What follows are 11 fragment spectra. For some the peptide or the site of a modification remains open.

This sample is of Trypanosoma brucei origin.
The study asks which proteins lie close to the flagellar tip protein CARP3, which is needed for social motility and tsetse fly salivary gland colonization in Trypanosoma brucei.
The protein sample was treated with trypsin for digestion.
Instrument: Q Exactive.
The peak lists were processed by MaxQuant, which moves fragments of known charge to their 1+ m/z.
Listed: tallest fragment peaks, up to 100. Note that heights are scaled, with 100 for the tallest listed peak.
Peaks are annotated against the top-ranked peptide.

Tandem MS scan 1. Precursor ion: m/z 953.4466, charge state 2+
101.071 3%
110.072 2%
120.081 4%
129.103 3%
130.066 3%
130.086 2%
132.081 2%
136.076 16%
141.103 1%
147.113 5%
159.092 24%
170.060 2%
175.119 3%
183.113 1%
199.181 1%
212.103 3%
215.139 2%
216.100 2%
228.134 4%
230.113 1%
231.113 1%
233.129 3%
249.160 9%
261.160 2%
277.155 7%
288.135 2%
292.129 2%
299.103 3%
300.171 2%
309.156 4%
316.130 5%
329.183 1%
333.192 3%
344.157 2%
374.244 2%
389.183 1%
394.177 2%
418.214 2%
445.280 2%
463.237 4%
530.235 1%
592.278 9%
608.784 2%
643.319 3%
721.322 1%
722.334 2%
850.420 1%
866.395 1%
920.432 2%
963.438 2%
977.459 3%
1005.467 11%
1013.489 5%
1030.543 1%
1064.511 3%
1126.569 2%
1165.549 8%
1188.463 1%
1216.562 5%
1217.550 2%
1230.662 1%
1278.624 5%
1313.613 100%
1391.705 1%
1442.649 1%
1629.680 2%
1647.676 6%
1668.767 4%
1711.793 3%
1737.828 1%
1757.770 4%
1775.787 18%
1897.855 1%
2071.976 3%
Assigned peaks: 136.076 Imm-Y, 159.092 Imm-W, 175.119 y1, 212.103 internal PN, 249.160 a2, 277.155 b2, 288.135 internal WE-CO, 300.171 internal IW, 309.156 internal PPN, 316.130 internal WE, 463.237 b3, 592.278 b4, 608.784 y10++, 722.334 y6, 1005.467 y8, 1165.549 b9-H2O, 1216.562 y10, 1313.613 y11, 1442.649 y12
ID: YIWEPPNPWETTSER isolated at M+1 99%
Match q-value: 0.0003 | Observed mass: 1904.879 Da (M+1 peak)

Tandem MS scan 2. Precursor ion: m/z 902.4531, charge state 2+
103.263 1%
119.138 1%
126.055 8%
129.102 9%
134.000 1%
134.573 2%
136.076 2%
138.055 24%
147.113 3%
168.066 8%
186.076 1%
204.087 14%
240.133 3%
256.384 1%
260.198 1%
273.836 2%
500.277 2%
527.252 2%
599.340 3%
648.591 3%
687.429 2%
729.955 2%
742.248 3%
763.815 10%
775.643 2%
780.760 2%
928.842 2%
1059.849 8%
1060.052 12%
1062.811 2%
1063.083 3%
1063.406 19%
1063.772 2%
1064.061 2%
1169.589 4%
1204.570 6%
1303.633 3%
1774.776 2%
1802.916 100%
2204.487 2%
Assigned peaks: 129.102 y1-H2O, 147.113 y1, 240.133 b2-H2O, 260.198 y2, 500.277 b4, 599.340 b5, 1204.570 y10, 1303.633 y11
ID: KELEVEQEATEQEIK isolated at M+1 80%
Observed mass: 1802.892 Da (M+1 peak)

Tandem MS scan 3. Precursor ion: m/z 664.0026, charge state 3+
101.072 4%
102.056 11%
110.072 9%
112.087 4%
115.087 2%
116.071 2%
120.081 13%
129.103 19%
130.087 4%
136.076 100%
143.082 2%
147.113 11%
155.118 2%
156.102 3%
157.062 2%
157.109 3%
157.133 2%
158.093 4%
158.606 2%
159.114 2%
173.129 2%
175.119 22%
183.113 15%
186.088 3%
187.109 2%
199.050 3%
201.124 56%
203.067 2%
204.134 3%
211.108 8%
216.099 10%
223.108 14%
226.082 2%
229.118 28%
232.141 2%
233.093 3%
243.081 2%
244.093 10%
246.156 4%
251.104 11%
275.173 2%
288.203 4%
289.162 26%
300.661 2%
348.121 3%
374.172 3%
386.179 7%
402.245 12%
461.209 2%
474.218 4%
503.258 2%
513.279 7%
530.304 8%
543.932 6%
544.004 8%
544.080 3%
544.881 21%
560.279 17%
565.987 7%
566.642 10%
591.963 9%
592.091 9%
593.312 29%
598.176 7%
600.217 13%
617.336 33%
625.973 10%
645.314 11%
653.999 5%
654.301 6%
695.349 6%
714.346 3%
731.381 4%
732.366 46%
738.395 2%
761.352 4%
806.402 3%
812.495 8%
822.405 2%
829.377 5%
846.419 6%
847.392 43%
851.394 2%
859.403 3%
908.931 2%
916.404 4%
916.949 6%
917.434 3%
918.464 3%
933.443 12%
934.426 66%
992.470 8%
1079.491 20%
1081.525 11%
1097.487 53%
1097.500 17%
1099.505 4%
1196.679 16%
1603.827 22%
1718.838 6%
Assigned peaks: 101.072 Imm-Q, 102.056 Imm-E, 112.087 Imm-R-NH3, 120.081 Imm-F, 157.109 y1-H2O, 158.093 y1-NH3, 175.119 y1, 300.661 y6++, 386.179 b3, 503.258 y5, 695.349 b12++, 738.395 y7-H2O, 761.352 b6, 859.403 b16++, 916.949 y17++, 1603.827 y15, 1718.838 y16
ID: RNDEVFLGSQSRPGSSPR isolated at M+1 50%
Observed mass: 1988.986 Da (M+1 peak)

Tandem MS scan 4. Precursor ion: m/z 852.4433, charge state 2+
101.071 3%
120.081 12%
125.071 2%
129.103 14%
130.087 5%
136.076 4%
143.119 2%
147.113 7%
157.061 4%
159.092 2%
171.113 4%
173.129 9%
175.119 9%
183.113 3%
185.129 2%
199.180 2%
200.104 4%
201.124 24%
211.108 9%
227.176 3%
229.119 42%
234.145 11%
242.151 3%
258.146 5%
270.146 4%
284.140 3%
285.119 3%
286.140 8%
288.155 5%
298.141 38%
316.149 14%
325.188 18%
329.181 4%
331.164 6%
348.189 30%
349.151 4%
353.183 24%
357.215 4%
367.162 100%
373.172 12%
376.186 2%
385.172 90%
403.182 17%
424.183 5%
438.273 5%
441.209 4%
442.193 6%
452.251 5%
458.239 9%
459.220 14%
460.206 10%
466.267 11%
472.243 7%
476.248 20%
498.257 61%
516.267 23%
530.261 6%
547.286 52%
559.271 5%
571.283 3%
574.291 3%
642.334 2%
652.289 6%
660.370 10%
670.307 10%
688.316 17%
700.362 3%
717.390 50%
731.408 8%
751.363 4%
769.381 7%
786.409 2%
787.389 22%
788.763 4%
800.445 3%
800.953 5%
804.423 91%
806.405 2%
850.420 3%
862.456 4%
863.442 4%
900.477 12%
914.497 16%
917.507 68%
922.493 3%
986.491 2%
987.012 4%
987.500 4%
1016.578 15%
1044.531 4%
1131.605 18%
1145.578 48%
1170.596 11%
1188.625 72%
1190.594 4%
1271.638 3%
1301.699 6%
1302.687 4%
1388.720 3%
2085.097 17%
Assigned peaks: 101.071 Imm-Q, 129.103 y1-H2O, 130.087 y1-NH3, 143.119 internal LG-CO, 147.113 y1, 171.113 internal LG, 185.129 internal LA, 200.104 internal AQ, 201.124 a2, 211.108 b2-H2O, 229.119 b2, 234.145 y2, 242.151 internal GLA, 258.146 internal SLG, 286.140 internal LGD, 288.155 a3, 298.141 b3-H2O, 316.149 b3, 329.181 internal SGLA, 331.164 y3-NH3, 348.189 y3, 357.215 internal VISG, 373.172 internal SLGD, 385.172 b4-H2O, 403.182 b4, 458.239 y4-H2O, 459.220 y4-NH3, 476.248 y4, 498.257 b5-H2O, 516.267 b5, 530.261 y5-NH3, 547.286 y5, 660.370 y6, 670.307 b7-H2O, 688.316 b7, 700.362 y7-NH3, 717.390 y7, 769.381 b8-H2O, 786.409 y8-H2O, 787.389 b8, 804.423 y8, 900.477 b9, 917.507 y9, 987.500 b10, 1016.578 y10, 1044.531 b11, 1131.605 y11, 1188.625 y12, 1301.699 y13
ID: [+27.9949]-SLSSLGDVISGLAQNSK 80%; alternatively S[+27.9949]LSSLGDVISGLAQNSK 5%
Observed mass: 1702.872 Da

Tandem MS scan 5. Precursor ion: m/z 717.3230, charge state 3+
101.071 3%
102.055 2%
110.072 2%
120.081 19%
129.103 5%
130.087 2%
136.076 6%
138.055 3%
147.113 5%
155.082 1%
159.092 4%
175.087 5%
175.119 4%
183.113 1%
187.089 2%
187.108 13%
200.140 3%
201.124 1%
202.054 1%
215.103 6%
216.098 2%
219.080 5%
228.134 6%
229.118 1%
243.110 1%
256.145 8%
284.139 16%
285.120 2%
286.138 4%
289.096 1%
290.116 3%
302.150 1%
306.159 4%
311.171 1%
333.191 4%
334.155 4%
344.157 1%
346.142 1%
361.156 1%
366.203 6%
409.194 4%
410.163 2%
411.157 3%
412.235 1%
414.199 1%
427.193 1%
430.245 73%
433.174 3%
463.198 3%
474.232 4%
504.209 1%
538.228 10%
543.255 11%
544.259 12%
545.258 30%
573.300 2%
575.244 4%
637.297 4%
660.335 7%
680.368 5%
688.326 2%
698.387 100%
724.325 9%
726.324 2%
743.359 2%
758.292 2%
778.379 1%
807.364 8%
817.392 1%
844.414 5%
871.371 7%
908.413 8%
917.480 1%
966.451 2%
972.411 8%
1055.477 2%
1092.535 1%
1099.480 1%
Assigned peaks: 101.071 Imm-Q, 102.055 Imm-E, 120.081 Imm-F, 175.119 y1, 187.108 a2, 215.103 b2, 286.138 b3, 302.150 y5-H2O++, 306.159 y2, 433.174 b4, 504.209 b5, 575.244 b6, 660.335 a7, 688.326 b7, 871.371 y7, 972.411 y8
ID: DVAM[+15.9949]AALTNQFTM[+31.9898]SVESMR 65%; alternatively DVAM[+15.9949]AALTNQFTMSVESM[+31.9898]R 5%
Observed mass: 2148.947 Da

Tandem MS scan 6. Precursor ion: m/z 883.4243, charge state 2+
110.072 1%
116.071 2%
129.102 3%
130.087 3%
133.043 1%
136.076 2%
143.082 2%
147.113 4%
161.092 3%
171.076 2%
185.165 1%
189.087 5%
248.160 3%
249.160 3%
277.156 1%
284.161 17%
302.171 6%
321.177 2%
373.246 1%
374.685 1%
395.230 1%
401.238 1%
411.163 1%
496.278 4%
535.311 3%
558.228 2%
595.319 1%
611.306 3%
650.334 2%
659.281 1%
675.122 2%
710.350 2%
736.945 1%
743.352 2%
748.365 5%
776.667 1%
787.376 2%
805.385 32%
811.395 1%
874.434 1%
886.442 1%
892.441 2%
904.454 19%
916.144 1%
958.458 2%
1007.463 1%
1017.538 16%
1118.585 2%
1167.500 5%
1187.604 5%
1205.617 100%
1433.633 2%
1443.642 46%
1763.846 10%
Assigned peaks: 110.072 Imm-H, 129.102 y1-H2O, 130.087 y1-NH3, 133.043 a1, 147.113 y1, 1433.633 b13, 1763.846 precursor
ID: C[+57.0215]QGESDHAINHLAIAK isolated at M+2 20%; alternatively C[+57.0215]QGESDHAIN[+0.9840]HLAIAK isolated at M+1 20%; alternatively C[+57.0215]Q[+0.9840]GESDHAINHLAIAK isolated at M+1 10%
Observed mass: 1764.834 Da (M+2 peak)

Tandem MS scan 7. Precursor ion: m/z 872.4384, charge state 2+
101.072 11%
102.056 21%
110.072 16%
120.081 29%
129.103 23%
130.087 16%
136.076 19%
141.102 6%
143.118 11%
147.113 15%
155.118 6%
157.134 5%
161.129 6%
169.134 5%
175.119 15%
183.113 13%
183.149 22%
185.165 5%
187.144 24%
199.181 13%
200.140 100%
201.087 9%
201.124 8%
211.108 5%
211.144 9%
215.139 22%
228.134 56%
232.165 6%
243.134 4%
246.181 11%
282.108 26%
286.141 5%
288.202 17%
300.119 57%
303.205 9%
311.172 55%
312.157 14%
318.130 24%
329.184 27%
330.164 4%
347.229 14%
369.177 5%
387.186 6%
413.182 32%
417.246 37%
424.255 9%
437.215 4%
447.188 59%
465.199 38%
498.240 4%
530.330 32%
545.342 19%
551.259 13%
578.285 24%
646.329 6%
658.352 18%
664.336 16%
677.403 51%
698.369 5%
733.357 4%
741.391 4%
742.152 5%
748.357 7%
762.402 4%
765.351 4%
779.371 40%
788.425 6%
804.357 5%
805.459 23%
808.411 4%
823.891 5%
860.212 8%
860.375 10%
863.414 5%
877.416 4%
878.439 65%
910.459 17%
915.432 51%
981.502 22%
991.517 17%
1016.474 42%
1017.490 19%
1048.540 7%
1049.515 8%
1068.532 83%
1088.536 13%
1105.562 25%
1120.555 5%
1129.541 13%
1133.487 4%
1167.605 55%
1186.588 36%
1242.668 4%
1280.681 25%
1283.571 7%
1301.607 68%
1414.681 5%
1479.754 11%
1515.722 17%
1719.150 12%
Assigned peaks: 129.103 y1-H2O, 130.087 y1-NH3, 136.076 Imm-Y, 147.113 y1, 200.140 a2, 211.108 b2-NH3, 228.134 b2, 246.181 y2, 286.141 internal IDG, 311.172 b3-H2O, 312.157 b3-NH3, 329.184 b3, 330.164 internal TID, 347.229 y3, 387.186 internal TIDG, 424.255 b4-H2O, 698.369 y6, 863.414 precursor-NH3++, 915.432 y8, 1016.474 y9, 1129.541 y10, 1186.588 y11, 1283.571 y12-H2O, 1301.607 y12, 1414.681 y13, 1515.722 y14
ID: NITIDGLTGC[+57.0215]TSYTVK isolated at M+1 99%
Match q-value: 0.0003 | Observed mass: 1742.862 Da (M+1 peak)

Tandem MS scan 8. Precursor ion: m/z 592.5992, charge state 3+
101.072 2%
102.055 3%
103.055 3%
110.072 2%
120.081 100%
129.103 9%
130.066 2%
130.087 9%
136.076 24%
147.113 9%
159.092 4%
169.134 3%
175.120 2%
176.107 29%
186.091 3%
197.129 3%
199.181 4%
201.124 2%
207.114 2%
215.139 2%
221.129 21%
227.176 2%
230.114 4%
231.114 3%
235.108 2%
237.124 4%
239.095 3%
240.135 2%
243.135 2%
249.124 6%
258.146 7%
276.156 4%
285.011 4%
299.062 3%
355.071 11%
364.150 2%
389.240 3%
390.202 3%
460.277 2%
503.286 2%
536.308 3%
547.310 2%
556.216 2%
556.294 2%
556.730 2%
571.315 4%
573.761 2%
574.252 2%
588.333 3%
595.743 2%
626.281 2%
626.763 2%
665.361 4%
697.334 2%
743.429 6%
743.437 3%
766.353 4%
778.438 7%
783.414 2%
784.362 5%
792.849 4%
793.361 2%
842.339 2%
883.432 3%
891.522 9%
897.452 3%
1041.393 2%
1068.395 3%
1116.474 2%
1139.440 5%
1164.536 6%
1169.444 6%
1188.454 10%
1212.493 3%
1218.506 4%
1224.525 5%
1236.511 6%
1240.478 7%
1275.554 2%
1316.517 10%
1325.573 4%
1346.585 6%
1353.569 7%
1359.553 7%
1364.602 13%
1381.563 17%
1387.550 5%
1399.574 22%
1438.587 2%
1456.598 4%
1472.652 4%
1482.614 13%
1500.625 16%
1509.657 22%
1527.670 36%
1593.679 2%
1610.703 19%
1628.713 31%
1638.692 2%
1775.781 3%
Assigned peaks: 101.072 Imm-Q, 102.055 Imm-E, 120.081 Imm-F, 129.103 y1-H2O, 130.066 y2-NH3++, 130.087 y1-NH3, 136.076 Imm-Y, 147.113 y1, 207.114 internal YA-CO, 215.139 internal EI-CO, 221.129 a2, 231.114 b2-H2O, 235.108 internal YA, 243.135 internal EI, 249.124 b2, 258.146 y2-H2O, 276.156 y2, 364.150 internal YAE, 389.240 y3, 460.277 y4, 571.315 y5-NH3, 573.761 y9-H2O++, 574.252 y9-NH3++, 588.333 y5, 1164.536 y9, 1188.454 b9, 1275.554 y10-H2O, 1316.517 b10, 1346.585 y11-H2O, 1359.553 a11, 1364.602 y11, 1387.550 b11, 1482.614 b12-H2O, 1500.625 b12, 1509.657 y12-H2O, 1527.670 y12, 1610.703 y13-H2O, 1628.713 y13, 1775.781 precursor
ID: FTYAEIYFDQAIEK, carrying a calcium ion in place of two protons (+37.947 Da) at an undetermined site 90%
Observed mass: 1774.776 Da

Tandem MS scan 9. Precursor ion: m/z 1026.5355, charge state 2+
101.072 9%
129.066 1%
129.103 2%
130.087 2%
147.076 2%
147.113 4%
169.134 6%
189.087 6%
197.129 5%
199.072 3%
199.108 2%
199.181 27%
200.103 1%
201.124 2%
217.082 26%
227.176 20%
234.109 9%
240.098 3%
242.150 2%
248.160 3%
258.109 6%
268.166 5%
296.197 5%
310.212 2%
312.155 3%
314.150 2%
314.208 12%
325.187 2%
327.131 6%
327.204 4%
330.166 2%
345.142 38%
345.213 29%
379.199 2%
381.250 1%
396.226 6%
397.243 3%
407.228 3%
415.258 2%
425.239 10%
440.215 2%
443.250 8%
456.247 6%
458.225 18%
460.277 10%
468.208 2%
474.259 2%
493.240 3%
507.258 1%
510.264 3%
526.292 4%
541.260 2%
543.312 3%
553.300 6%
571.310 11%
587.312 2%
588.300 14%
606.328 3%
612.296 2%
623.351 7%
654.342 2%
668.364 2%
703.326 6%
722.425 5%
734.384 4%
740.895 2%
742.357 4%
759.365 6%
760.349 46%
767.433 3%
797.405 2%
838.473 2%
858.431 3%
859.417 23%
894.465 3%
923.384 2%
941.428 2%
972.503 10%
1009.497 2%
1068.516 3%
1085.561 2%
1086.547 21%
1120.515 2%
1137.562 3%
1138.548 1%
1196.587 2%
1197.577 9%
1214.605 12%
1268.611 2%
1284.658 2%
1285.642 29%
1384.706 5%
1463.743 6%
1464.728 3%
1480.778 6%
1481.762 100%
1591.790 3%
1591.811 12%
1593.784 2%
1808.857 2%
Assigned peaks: 101.072 Imm-Q, 129.103 y1-H2O, 130.087 y1-NH3, 147.113 y1, 169.134 internal PV-CO, 189.087 internal SE-CO, 197.129 internal PV, 199.072 internal SE-H2O, 199.108 internal PT, 199.181 a2, 200.103 internal AQ, 201.124 internal IS, 217.082 internal SE, 227.176 b2, 240.098 internal EQ-H2O, 248.160 y2, 258.109 internal EQ, 268.166 internal PVA, 296.197 b3-H2O, 312.155 internal ISE-H2O, 314.208 b3, 325.187 internal QPV, 327.131 internal SEQ-H2O, 327.204 y3-H2O, 330.166 internal ISE, 345.142 internal SEQ, 345.213 y3, 396.226 internal QPVA, 415.258 a4, 425.239 b4-H2O, 443.250 b4, 456.247 y4-H2O, 458.225 internal ISEQ, 474.259 y4, 510.264 internal PVAQN, 543.312 a5, 553.300 b5-H2O, 571.310 b5, 588.300 y5, 623.351 internal PVAQNL, 668.364 b6, 703.326 y6, 760.349 y7, 767.433 b7, 838.473 b8, 859.417 y8, 972.503 y9, 1086.547 y10, 1196.587 y11-H2O, 1197.577 y11-NH3, 1214.605 y11, 1268.611 y12-NH3, 1285.642 y12, 1384.706 y13, 1463.743 y14-H2O, 1464.728 y14-NH3, 1481.762 y14, 1591.811 y15-H2O, 1808.857 y17-NH3
ID: LISEQPVAQNLVGDNQ[+0.9840]PTK 80%; alternatively LISEQPVAQNLVGDN[+0.9840]QPTK 20%
Observed mass: 2051.056 Da

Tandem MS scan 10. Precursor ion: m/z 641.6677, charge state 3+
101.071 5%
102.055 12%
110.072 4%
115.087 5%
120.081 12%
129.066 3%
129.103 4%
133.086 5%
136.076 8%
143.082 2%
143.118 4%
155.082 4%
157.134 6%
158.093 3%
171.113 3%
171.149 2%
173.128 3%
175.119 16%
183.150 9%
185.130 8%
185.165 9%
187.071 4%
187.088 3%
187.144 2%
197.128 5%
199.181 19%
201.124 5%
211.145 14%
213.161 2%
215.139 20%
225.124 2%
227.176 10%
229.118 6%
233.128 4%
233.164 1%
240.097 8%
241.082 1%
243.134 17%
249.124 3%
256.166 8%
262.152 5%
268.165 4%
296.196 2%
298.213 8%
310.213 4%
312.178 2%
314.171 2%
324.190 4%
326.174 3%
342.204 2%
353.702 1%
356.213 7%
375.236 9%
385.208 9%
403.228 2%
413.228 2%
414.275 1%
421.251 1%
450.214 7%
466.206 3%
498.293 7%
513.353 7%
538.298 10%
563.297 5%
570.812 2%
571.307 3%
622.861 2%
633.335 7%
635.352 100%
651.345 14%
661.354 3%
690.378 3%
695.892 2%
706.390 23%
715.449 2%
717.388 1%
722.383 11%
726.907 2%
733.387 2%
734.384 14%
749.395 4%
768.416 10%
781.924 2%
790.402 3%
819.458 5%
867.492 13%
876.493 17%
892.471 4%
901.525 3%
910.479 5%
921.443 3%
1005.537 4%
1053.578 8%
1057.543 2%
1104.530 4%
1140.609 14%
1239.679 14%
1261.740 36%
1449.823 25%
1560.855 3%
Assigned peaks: no assignments
ID: unknown
Observed mass: 1921.981 Da

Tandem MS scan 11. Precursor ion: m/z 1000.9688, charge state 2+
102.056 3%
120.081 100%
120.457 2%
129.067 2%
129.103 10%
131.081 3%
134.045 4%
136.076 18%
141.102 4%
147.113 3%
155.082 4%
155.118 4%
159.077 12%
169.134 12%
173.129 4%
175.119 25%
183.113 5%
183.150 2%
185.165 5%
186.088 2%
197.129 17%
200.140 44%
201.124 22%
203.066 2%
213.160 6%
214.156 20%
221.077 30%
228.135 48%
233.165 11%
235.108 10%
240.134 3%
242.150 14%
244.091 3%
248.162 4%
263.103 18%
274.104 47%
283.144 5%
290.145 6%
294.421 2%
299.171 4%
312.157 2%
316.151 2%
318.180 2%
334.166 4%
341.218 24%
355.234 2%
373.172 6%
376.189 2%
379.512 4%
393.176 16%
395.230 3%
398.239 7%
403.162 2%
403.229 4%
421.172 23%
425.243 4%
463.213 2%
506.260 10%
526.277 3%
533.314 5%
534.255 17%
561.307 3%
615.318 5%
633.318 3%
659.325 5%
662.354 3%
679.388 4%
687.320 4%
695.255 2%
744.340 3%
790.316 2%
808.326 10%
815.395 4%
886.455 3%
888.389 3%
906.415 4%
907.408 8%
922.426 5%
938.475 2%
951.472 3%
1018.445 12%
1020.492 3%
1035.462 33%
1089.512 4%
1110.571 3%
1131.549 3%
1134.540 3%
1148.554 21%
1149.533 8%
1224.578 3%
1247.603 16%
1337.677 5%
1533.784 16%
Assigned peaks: 102.056 Imm-E, 120.081 Imm-F, 131.081 internal SA-CO, 134.045 y1, 136.076 Imm-Y, 159.077 internal SA, 173.129 internal IS-CO, 183.113 internal IS-H2O, 185.165 internal LV-CO, 200.140 a2, 201.124 internal IS, 203.066 y2-H2O, 213.160 internal LV, 221.077 y2, 228.135 b2, 235.108 internal DF-CO, 263.103 internal DF, 274.104 internal SAD, 316.151 y3-H2O, 334.166 y3, 341.218 b3, 373.172 internal VSAD, 376.189 internal DFI, 398.239 b4, 421.172 internal SADF, 463.213 y4-H2O, 561.307 b5, 662.354 b6, 906.415 b8, 1018.445 b9-NH3, 1035.462 b9, 1148.554 b10, 1224.578 y11, 1247.603 b11
ID: NILGYTDEELVSADFISD 99%
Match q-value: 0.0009 | Observed mass: 1999.923 Da